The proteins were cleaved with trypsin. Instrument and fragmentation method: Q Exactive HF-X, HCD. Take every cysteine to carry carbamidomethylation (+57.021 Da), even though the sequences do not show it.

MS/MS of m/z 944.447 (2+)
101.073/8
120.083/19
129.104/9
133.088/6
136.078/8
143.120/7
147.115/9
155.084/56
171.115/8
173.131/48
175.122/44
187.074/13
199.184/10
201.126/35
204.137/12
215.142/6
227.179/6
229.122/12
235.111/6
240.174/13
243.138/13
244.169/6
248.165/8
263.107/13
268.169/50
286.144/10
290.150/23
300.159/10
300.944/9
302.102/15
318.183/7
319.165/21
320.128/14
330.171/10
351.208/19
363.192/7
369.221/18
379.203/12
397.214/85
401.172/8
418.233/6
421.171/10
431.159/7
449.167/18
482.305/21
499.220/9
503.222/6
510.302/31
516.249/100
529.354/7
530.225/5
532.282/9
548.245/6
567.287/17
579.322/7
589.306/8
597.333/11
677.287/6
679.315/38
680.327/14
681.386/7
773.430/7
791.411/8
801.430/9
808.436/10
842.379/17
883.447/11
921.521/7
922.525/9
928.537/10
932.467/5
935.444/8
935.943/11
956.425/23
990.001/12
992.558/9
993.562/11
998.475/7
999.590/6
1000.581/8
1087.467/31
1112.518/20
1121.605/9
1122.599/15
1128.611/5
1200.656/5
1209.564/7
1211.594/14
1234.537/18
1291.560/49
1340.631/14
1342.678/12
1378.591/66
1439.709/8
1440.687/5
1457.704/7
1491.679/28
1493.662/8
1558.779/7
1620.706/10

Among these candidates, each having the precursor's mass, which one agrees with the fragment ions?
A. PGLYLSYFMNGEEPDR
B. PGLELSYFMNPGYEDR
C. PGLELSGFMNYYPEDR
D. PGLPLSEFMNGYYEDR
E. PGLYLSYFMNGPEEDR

C fits best.

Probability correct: 99%
Fragment ions:
y_1	175.122
y_2	290.150
y_4	516.249
y_5	679.315
y_6	842.379
y_7	956.425
y_8	1087.467
y_9	1234.537
y_10	1291.560
y_11	1378.591
y_12	1491.679
b_2	155.084
b_3	268.169
b_4	397.214
b_5	510.302
b_6	597.333
b_8	801.430
b_9	932.467
y_4-NH3	499.220
b_4-H2O	379.203
b_6-H2O	579.322
a_3	240.174
a_4	369.221
a_5	482.305
a_8	773.430
precursor-H2O^2+	935.444
internal GL-CO	143.120
internal GL	171.115
internal LS-CO	173.131
internal LS	201.126
internal LE-CO	215.142
internal LE	243.138
internal GLE	300.159
internal ELS	330.171
F immonium	120.083
Y immonium	136.078
precursor-H2O^2+ isotope	935.943